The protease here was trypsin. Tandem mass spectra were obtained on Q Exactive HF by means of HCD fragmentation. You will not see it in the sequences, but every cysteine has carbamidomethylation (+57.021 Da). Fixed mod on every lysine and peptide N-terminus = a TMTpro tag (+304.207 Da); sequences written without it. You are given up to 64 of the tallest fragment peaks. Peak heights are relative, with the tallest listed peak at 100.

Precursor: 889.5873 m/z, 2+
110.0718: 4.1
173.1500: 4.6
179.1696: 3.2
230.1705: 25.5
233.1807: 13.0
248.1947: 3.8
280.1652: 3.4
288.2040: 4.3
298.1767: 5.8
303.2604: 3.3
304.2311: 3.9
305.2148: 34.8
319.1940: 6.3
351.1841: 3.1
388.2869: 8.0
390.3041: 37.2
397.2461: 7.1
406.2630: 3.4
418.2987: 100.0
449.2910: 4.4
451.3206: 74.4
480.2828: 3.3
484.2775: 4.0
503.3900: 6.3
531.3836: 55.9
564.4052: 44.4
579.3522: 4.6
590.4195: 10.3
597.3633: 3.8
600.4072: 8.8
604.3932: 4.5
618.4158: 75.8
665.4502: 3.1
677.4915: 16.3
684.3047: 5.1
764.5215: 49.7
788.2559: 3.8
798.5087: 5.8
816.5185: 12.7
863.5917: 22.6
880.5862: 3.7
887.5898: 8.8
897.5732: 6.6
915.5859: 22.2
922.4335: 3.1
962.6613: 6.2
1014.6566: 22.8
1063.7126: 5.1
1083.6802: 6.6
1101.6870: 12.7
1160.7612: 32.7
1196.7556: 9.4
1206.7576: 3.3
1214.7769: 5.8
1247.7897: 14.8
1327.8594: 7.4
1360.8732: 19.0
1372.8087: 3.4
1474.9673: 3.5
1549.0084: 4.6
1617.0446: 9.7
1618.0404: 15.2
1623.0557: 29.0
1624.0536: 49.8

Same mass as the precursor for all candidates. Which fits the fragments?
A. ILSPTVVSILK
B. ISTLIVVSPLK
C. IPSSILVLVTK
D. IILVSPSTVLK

Option A: ILSPTVVSILK. Compare the matched b and y ions: 19 for A, 6 for B, 8 for C and 10 for D.

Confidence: 0.99
Peak assignments: y1 at 451.3206 | y2 at 564.4052 | y3 at 677.4915 | y4 at 764.5215 | y5 at 863.5917 | y6 at 962.6613 | y7 at 1063.7126 | y8 at 1160.7612 | y9 at 1247.7897 | y10 at 1360.8732 | b1 at 418.2987 | b2 at 531.3836 | b3 at 618.4158 | b5 at 816.5185 | b6 at 915.5859 | b7 at 1014.6566 | b8 at 1101.6870 | b9 at 1214.7769 | b10 at 1327.8594 | b3-H2O at 600.4072 | b5-H2O at 798.5087 | b6-H2O at 897.5732 | b8-H2O at 1083.6802 | b9-H2O at 1196.7556 | a1 at 390.3041 | a2 at 503.3900 | a3 at 590.4195 | a6 at 887.5898 | parent-H2O(2+) at 880.5862 | LSP-H2O internal at 280.1652 | LSP internal at 298.1767 | PTVV internal at 397.2461 | PTVVS internal at 484.2775 | PTVVSI internal at 597.3633 | whole tag at 305.2148